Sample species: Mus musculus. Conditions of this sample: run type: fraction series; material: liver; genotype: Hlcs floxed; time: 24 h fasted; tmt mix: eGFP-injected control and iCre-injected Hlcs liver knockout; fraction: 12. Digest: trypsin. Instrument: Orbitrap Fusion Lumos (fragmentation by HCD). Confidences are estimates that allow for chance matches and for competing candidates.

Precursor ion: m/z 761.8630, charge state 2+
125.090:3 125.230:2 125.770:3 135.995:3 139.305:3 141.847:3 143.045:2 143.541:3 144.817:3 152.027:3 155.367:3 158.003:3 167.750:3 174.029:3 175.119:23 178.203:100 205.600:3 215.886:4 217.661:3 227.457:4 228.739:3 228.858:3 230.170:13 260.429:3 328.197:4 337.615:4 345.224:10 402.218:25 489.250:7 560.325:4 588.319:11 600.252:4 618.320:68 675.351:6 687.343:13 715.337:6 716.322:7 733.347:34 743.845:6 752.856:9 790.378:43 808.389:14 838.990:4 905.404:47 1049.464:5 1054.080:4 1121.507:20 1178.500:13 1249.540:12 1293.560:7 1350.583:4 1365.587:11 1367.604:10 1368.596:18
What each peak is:
175.119  y1
230.170  intact tag
328.197  y3-NH3
345.224  y3
402.218  b2
489.250  b3
560.325  a4
588.319  b4
618.320  y6
675.351  b5
715.337  y7-H2O
716.322  y7-NH3
733.347  y7
752.856  p-H2O++
790.378  b6
905.404  b7
1049.464  b9
1121.507  y11
1178.500  b10
1249.540  b11
Best candidate: [+229.1629]-GDSVSDN[+0.9840]GSEAVR
ID confidence: near certain
Chemical formula: C57[13C]4H100N17[15N]O27; Precursor mass error: +0.3 ppm; From protein: Programmed cell death protein 4 (Pdcd4, Q61823); Location: 74-86; Measured neutral mass: 1521.711 Da